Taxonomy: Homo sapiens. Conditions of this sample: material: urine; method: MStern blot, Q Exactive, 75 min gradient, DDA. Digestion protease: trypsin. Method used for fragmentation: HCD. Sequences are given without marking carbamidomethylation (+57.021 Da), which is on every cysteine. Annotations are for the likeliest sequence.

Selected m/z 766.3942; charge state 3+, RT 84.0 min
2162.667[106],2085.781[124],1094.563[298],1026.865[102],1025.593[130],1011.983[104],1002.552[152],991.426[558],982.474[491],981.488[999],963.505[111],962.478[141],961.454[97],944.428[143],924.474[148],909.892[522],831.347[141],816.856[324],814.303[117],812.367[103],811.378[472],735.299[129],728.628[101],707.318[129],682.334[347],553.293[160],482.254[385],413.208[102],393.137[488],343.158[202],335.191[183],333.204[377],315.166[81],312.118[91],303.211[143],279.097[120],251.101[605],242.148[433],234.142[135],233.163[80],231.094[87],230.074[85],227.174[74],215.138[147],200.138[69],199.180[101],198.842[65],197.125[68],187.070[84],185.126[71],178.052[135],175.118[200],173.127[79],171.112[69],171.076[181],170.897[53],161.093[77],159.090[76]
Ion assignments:
159.090,y_3-H2O++
171.112,int LG
199.180,int IL-CO
227.174,int IL
230.074,int ND
234.142,y_2+
242.148,int LQ
251.101,a_2+
279.097,b_2+
335.191,y_3+
343.158,int LND
393.137,b_3+
482.254,y_4+
553.293,y_5+
682.334,y_6+
735.299,b_6+
811.378,y_7+
831.347,b_7-NH3+
924.474,y_8+
944.428,b_8-NH3+
961.454,b_8+
981.488,y_9+
1094.563,y_10+
Best match: DYNLNDILLQLGIEEAFTSK at M+1
Certainty: fairly confident, 85%
Alternatives: -
Mods: none
Elemental formula: C103H162N24O35
Monoisotopic mass: 2295.1634 Da
Backbone bonds with an ion: 13 of 19
Taxon: Homo sapiens
Residues whose order the peaks leave open: D1-Y2, L4-D6, L9-Q10, S19-K20